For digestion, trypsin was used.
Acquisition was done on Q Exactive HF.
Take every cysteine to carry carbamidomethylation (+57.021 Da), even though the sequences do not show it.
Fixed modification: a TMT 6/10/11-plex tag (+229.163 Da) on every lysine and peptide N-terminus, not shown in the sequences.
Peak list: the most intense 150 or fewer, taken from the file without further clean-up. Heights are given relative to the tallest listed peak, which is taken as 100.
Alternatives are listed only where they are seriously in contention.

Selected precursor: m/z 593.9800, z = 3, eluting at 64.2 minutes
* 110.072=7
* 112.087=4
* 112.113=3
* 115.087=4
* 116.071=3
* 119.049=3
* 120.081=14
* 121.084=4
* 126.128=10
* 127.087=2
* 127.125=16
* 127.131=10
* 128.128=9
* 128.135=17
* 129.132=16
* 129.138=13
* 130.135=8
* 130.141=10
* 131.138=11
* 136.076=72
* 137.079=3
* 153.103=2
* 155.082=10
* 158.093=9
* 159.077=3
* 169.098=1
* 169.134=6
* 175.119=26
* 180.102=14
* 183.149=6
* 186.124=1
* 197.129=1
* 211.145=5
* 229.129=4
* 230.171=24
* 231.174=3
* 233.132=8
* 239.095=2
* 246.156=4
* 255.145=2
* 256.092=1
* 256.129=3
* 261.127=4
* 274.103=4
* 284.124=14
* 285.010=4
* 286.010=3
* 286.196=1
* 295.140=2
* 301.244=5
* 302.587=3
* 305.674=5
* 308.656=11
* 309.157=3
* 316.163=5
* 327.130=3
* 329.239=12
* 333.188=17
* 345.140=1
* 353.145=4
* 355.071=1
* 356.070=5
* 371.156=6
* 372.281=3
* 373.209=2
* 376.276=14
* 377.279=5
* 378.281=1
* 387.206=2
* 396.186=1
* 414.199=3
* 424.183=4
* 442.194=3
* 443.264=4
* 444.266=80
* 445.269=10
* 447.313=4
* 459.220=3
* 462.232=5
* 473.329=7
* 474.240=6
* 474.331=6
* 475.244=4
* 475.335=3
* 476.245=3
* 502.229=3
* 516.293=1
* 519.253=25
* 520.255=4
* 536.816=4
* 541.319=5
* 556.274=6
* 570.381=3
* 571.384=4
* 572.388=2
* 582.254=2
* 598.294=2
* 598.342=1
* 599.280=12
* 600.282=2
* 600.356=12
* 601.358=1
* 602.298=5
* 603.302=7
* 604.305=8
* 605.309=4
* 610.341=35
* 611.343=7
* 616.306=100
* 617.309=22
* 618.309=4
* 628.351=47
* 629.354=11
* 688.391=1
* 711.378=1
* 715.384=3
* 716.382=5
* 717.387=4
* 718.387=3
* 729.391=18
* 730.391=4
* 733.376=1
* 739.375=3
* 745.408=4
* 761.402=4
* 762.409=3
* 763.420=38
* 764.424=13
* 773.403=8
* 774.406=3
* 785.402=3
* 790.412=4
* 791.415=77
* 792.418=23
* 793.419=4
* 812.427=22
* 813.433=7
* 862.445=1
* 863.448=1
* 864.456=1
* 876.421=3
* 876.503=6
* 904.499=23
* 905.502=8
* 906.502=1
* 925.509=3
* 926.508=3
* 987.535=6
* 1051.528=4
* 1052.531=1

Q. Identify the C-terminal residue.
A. That is arginine (R).

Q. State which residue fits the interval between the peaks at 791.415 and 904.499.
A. Gap of 113.084 observed, consistent with residue mass 113.084 for leucine or isoleucine (L/I).

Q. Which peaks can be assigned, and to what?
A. y1 +R 175.119 | y2 +A 246.156 | y3 +S 333.188 | y4 +E 462.232 | y5 +G 519.253 | y6 +P 616.306 | y6²⁺ 308.656 | y7 +L 729.391 | y8 +M[+15.9949] 876.421 | b1 +V 329.239 | b2 +D 444.266 | b3 +P 541.319 | b4 +S 628.351 | b5 +Y 791.415 | b6 +L 904.499 | b7 +M[+15.9949] 1051.528 | y1-NH3 158.093 | y2-NH3 229.129 | y3-NH3 316.163 | y5-NH3 502.229 | y6-H2O 598.294 | y6-NH3 599.280 | y7-H2O 711.378 | y8-CH4SO 812.427 | y9-CH4SO 925.509 | b4-H2O 610.341 | b5-H2O 773.403 | b7-CH4SO 987.535 | a1 301.244 | a4 600.356 | a5 763.420 | a6 876.503 | internal PG-CO 127.087 | internal PG 155.082 | internal SA 159.077 | internal LP-CO 183.149 | internal LP 211.145 | internal LM[+15.9949]-CO 233.132 | internal GES-H2O 256.092 | internal LM[+15.9949] 261.127 | internal GES 274.103 | internal PGE 284.124 | internal GESA 345.140 | internal PGES 371.156 | internal PGESA 442.194 | imm R-NH3 112.087 | imm Y 136.076 | tag ion 230.171 | reporter 126.128 | reporter 127.125 | reporter 127.131 | reporter 128.128 | reporter 128.135 | reporter 129.132 | reporter 129.138 | reporter 130.135 | reporter 130.141 | reporter 131.138 | imm Y iso1 137.079 | tag ion iso1 231.174 | y6²⁺ iso1 309.157 | b2 iso1 445.269 | y5 iso1 520.255 | y6-NH3 iso1 600.282 | a4 iso1 601.358 | b4-H2O iso1 611.343 | y6 iso1 617.309 | y6 iso2 618.309 | b4 iso1 629.354 | y7 iso1 730.391 | a5 iso1 764.424 | b5-H2O iso1 774.406 | b5 iso1 792.418 | b5 iso2 793.419 | y8-CH4SO iso1 813.433 | b6 iso1 905.502 | b6 iso2 906.502 | y9-CH4SO iso1 926.508 | b7 iso1 1052.531

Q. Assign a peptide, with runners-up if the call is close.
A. VDPSYLM[+15.9949]LPGESAR, probability 0.99

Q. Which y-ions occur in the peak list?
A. y1, y2, y3, y4, y5, y6, y7 and y8.

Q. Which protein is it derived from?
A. Titin (Ttn, A2ASS6), residues 4631 to 4644.

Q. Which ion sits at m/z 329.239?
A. The m/z 329.239 peak is b1, meaning the first residue (V), charge 1+.